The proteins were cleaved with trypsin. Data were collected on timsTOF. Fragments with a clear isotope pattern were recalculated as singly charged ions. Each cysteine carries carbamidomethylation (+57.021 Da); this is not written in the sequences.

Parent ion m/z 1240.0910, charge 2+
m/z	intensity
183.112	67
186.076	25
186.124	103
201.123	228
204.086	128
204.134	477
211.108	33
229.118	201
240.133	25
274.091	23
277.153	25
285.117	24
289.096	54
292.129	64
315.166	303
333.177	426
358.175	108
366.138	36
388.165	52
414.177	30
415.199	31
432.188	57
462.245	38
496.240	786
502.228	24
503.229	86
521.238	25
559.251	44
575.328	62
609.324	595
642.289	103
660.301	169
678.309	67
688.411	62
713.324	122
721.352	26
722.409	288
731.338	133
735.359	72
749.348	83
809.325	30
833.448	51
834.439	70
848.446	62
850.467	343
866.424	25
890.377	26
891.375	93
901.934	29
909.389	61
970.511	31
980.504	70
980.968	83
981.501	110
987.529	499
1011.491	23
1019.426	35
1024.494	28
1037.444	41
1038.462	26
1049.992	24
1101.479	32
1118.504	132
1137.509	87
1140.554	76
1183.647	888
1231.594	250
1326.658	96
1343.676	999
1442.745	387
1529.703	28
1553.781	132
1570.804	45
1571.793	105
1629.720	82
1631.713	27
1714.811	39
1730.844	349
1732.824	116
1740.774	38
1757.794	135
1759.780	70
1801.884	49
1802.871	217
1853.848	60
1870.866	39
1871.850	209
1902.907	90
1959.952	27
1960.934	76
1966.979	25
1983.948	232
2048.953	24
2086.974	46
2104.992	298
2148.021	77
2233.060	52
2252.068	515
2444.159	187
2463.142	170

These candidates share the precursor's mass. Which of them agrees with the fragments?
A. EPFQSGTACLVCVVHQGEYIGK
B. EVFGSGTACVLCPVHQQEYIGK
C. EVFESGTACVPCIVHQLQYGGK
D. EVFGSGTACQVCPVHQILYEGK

The answer is D. Matched b and y ions stand at 5 for A, 12 for B, 2 for C and 24 for D.

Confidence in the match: 99%
Ion assignments:
y11: 1343.68
y10: 1183.65
y4: 496.24
y5: 609.32
y8: 987.53
y2: 204.13
y3: 333.18
y12: 1442.75
y14: 1730.84
y7: 850.47
y3-H2O: 315.17
y6: 722.41
b18: 1983.95
a2: 201.12
b2: 229.12
b7-H2O: 660.30
b16: 1757.79
b8-H2O: 731.34
b11-H2O: 1118.50
y13-NH3: 1553.78
b3-H2O: 358.18
y2-H2O: 186.12
y11-NH3: 1326.66
b9-H2O: 891.38
y16: 1902.91
b8: 749.35
b15: 1629.72
b7: 678.31
int. FGS: 292.13
int. PVHQIL: 688.41
int. PVHQI: 575.33
b9: 909.39
b17-NH3: 1853.85
int. CQ: 289.10
y20-H2O: 2233.06
int. CQV: 388.17
y7-NH3: 833.45
y15: 1801.88
y19-NH3: 2086.97
y13: 1570.80
b6-H2O: 559.25
b10: 1037.44
b17: 1870.87
int. PVHQ: 462.25
b10-H2O: 1019.43
b2-H2O: 211.11
b4-H2O: 415.20
y8-NH3: 970.51
y17: 1959.95
a8: 721.35
int. LY: 277.15
b5-H2O: 502.23